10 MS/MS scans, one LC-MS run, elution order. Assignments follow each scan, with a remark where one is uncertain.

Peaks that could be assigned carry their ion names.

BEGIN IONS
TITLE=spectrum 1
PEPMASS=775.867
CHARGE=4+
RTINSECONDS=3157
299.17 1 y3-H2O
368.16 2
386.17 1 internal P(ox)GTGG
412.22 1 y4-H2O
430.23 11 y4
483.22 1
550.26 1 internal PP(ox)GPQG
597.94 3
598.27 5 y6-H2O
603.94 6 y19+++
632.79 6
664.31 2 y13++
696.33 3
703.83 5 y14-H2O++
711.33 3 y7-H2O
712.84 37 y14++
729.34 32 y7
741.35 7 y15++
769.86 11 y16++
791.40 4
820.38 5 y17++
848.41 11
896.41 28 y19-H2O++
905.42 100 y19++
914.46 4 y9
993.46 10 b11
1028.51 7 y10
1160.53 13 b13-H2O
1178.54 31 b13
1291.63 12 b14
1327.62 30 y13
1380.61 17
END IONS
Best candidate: GDTGPP(ox)GPQGLQGLP(ox)GTGGPP(ox)GENGKP(ox)GEP(ox)GP(ox)K - 0.35; none of these - 0.65

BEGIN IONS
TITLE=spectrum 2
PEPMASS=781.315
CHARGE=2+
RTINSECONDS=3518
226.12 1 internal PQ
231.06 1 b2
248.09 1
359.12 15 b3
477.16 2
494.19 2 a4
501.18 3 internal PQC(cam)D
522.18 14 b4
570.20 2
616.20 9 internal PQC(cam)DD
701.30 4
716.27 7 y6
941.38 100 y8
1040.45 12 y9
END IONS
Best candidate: DDQYVPQC(cam)DDLGH - 0.90
Explained intensity: 95%; Protein: Nidogen-2 (NID2, Q14112); Residues whose order the peaks leave open: P6-Q7, C8-H13

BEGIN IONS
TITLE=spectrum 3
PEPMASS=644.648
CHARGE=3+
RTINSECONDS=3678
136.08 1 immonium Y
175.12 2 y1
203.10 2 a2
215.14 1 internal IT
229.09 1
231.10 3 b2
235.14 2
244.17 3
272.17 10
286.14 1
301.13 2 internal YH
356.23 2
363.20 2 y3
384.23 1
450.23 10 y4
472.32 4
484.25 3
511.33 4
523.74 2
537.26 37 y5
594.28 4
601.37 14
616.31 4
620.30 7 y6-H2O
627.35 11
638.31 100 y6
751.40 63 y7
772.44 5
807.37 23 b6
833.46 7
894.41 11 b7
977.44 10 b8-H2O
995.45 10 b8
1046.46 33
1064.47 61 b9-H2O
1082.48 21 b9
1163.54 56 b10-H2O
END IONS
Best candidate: TELYHYSTSVITSSSTR - 0.99
Explained intensity: 79%; Protein: Nidogen-1 (NID1, P14543); Residues whose order the peaks leave open: T1-E2, L3-Y6, S15-T16

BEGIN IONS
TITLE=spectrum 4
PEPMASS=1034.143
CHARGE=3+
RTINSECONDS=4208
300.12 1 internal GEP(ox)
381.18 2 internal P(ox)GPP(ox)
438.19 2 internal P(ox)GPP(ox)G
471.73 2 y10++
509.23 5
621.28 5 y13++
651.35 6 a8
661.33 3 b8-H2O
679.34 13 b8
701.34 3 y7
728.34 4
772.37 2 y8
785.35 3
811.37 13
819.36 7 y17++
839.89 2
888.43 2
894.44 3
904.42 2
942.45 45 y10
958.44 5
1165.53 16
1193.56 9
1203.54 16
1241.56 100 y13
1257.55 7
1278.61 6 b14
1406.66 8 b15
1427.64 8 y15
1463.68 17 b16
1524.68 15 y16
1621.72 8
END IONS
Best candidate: GLP(ox)GPP(ox)GAP(ox)GPQGFQGP(ox)PGEP(ox)GEP(ox)GASGPMGPR - 0.15; GLP(ox)GPP(ox)GAP(ox)GPQGFQGPP(ox)GEP(ox)GEP(ox)GASGPMGPR - 0.15; none of these - 0.70
Positional isomers that this scan does not fully resolve.

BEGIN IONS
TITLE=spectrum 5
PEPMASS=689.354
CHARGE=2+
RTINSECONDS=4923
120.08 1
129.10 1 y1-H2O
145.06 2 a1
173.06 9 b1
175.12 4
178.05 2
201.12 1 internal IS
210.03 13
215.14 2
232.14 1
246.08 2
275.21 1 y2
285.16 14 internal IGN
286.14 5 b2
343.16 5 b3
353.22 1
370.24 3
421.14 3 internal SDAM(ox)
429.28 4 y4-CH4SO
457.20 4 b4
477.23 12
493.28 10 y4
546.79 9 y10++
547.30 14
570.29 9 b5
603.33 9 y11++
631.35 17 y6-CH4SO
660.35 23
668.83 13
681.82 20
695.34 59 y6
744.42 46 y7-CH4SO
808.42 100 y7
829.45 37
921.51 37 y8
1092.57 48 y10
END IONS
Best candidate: (carb)-EIGNIISDAM(ox)KK - 0.90
Explained intensity: 73%; Protein: 60 kDa heat shock protein, mitochondrial (HSPD1, P10809); Residues whose order the peaks leave open: S7-D8, A9-M10

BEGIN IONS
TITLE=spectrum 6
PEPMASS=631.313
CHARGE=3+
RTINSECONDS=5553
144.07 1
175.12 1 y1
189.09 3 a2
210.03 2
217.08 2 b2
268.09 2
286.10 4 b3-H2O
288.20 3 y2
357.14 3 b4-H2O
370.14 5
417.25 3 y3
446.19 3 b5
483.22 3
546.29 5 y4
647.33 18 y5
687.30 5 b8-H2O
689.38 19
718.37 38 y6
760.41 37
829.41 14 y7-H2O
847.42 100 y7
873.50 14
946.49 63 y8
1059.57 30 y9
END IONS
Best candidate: N(deam)TSAASTAQLVEATEELR - 0.90
Explained intensity: 78%; Protein: Laminin subunit beta-2 (LAMB2, P55268); Residues whose order the peaks leave open: N1-T2, S3-A5, S6-Q9

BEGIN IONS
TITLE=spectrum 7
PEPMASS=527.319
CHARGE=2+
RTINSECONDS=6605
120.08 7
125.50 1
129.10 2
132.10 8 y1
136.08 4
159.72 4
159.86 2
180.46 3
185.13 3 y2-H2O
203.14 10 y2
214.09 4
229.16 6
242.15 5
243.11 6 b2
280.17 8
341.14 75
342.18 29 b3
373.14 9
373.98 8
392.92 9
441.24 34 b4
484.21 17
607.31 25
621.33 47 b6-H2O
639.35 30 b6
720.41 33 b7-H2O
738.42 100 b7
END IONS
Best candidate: QNVVPTVLAL - 0.99
Explained intensity: 61%; Protein: Collagen alpha-2(VI) chain (COL6A2, P12110); Residues whose order the peaks leave open: Q1-N2, P5-T6

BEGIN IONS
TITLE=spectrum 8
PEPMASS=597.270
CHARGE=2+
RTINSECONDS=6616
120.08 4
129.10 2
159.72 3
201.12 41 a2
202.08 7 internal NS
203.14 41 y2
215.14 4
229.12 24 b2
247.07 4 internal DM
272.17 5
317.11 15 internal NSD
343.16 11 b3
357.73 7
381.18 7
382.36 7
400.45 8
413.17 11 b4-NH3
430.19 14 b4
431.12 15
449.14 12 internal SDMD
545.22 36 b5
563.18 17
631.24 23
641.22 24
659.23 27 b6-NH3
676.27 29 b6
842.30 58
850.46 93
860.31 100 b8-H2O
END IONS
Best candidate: DLNSDMDSILA - 0.99
Explained intensity: 57%; Protein: Trifunctional enzyme subunit alpha, mitochondrial (HADHA, P40939); Residues whose order the peaks leave open: D1-L2, D7-I9, L10-A11

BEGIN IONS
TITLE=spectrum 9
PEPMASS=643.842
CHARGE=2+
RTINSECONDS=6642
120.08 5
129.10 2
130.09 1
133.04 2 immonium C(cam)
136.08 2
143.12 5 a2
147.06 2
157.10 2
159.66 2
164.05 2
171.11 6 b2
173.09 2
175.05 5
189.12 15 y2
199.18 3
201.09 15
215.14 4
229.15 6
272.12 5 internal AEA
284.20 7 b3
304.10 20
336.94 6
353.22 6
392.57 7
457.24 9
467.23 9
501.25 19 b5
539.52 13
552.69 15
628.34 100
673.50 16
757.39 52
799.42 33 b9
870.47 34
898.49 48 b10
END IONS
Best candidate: GLLC(cam)GLGAGVAEAV - 0.85; none of these - 0.15
Explained intensity: 29%; Protein: Tricarboxylate transport protein, mitochondrial (SLC25A1, P53007); Residues whose order the peaks leave open: G1-L2, C4-G5, L6-G9, A11-E12, A13-V14

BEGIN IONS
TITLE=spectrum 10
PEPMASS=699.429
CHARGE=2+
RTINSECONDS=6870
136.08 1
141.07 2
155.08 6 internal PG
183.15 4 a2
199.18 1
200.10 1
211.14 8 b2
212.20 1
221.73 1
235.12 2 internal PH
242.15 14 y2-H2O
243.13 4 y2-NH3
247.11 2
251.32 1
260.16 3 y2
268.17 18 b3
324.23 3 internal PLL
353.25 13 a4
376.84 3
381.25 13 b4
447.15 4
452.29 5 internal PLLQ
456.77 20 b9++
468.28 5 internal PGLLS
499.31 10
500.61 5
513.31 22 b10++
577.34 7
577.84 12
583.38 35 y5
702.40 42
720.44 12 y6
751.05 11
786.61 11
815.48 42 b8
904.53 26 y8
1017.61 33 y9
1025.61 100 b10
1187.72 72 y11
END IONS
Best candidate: IPGLLSPHPLLQL - 0.99
Explained intensity: 80%; Protein: Fatty acid synthase (FASN, P49327); Residues whose order the peaks leave open: I1-P2, S6-P7, Q12-L13

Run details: Organism(s): Homo sapiens. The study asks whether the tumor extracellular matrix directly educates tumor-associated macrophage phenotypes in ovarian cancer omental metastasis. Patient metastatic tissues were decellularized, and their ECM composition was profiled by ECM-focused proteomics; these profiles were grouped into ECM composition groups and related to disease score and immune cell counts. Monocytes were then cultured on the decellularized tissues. Sample details: clinical group: ovarian cancer metastasis; extract: ECM enrichment, urea solubilization, trypsin digest. Protease: trypsin. Data were collected on Q Exactive.